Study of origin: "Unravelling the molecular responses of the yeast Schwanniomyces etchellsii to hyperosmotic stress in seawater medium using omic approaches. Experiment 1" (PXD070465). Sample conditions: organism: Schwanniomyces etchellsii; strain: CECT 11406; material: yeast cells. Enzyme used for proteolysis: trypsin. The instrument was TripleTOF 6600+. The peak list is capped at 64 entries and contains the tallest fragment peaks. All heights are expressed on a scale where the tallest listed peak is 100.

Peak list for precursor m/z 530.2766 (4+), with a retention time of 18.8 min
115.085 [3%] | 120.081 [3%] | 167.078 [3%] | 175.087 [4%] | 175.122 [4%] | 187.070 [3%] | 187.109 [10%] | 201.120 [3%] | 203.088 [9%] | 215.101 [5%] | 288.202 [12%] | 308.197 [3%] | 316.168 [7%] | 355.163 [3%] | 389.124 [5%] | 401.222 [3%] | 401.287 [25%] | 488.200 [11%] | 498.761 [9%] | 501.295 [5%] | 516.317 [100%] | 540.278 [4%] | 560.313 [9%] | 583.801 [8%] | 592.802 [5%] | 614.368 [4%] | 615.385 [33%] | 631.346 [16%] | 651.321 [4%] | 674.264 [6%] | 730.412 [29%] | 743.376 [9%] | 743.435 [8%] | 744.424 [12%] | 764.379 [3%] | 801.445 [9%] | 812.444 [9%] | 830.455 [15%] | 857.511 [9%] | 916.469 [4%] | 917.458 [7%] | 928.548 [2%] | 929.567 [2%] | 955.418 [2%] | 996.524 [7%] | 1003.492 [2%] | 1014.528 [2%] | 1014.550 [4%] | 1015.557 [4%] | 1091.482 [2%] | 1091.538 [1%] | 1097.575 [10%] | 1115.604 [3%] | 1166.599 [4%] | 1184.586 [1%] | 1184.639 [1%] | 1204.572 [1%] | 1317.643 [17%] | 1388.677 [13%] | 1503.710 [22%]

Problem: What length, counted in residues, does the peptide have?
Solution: It has 19 residues.

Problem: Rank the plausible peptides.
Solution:
  LLHHIESPSTSDADVDLLR 99%

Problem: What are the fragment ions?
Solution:
mz,ion
175.12,y1 +R
288.20,y2 +L
401.29,y3 +L
516.32,y4 +D
615.39,y5 +V
308.20,y5²⁺
730.41,y6 +D
801.45,y7 +A
401.22,y7²⁺
916.47,y8 +D
1003.49,y9 +S
501.30,b4
614.37,b5 +I
830.46,b7 +ES
1014.53,b9 +PS
1115.60,b10 +T
1317.64,b12 +SD
1388.68,b13 +A
1503.71,b14 +D
812.44,b7-H2O
996.52,b9-H2O
498.76,b9-H2O²⁺
1097.58,b10-H2O
1184.59,b11-H2O
592.80,b11-H2O²⁺
187.07,int(DA)
187.11,int(DV-CO)
215.10,int(DV)
488.20,int(PSTSD)

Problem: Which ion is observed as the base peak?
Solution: m/z 516.317 corresponds to y4, i.e. the last 4 residues (DLLR), charge 1+.

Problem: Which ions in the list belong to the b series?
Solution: b4, b5, b7, b9, b10, b12, b13 and b14.

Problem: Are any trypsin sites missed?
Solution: There are none.

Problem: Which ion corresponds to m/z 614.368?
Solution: The identity of the m/z 614.368 peak is b5: the first 5 residues (LLHHI), charge 1+.